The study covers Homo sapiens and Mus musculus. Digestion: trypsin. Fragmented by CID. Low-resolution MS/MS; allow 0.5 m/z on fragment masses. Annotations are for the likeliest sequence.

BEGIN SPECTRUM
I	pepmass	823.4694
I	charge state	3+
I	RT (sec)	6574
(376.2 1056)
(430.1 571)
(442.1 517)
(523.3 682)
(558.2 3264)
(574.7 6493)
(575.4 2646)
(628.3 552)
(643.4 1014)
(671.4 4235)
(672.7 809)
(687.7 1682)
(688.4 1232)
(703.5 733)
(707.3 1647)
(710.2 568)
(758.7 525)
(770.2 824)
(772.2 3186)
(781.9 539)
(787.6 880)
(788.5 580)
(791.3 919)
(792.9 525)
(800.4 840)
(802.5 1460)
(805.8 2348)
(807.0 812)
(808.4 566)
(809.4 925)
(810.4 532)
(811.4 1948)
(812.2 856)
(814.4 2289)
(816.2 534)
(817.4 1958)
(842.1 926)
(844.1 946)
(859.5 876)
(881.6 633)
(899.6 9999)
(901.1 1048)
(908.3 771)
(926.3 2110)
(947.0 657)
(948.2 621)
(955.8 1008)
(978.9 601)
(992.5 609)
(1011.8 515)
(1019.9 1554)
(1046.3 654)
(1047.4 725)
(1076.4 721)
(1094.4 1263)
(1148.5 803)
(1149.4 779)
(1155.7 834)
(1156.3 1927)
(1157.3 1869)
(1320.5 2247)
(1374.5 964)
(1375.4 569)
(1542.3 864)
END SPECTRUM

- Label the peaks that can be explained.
  376.2 y1 | 707.3 y4 | 1148.5 y8 | 574.7 y8++ | 1374.5 y10 | 687.7 y10++ | 772.2 y12++ | 899.6 y15++ | 955.8 y16++ | 1019.9 y17++ | 430.1 b2 | 558.2 b3 | 671.4 b4 | 926.3 b7 | 1094.4 b9 | 1320.5 b11 | 881.6 b15++ | 947.0 y16-H2O++ | 908.3 b7-H2O | 811.4 a6 | 817.4 p-H2O+++ | 1375.4 y10 M+1

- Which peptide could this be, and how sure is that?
  (+229.16)-SLQLPASPAPEPSTRPAYK(+229.16) (prob. 99%)